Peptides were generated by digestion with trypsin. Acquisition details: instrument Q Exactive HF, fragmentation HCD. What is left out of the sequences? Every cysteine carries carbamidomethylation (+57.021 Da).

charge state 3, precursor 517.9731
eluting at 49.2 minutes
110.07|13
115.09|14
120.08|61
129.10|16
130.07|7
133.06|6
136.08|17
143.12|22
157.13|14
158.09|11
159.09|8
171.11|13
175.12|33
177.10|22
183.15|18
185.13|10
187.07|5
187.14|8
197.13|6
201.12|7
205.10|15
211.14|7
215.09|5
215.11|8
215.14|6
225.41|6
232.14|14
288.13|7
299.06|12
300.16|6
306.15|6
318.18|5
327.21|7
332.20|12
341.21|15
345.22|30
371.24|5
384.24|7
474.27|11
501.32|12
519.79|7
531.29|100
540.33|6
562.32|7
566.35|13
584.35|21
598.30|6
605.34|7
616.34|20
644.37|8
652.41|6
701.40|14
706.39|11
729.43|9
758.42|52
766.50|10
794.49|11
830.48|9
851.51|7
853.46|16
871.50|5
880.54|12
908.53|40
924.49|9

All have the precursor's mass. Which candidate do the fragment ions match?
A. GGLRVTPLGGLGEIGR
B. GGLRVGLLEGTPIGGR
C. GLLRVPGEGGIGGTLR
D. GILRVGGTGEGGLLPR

Answer: A

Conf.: high
Annotation:
internal-GL-CO: 143.12
y(1)-NH3: 158.09
internal-GL: 171.11
y(1): 175.12
internal-PL-CO: 183.15
internal-GE: 187.07
internal-VT: 201.12
internal-PL: 211.14
y(2)-NH3: 215.11
y(2): 232.14
internal-LGE: 300.16
b(7)-H2O²⁺: 332.20
b(7)²⁺: 341.21
y(3): 345.22
b(4): 384.24
y(4): 474.27
y(5): 531.29
b(6)-H2O: 566.35
b(6): 584.35
y(6): 644.37
y(7): 701.40
y(8): 758.42
a(8): 766.50
b(8): 794.49
b(9): 851.51
y(9): 871.50
a(10): 880.54
b(10): 908.53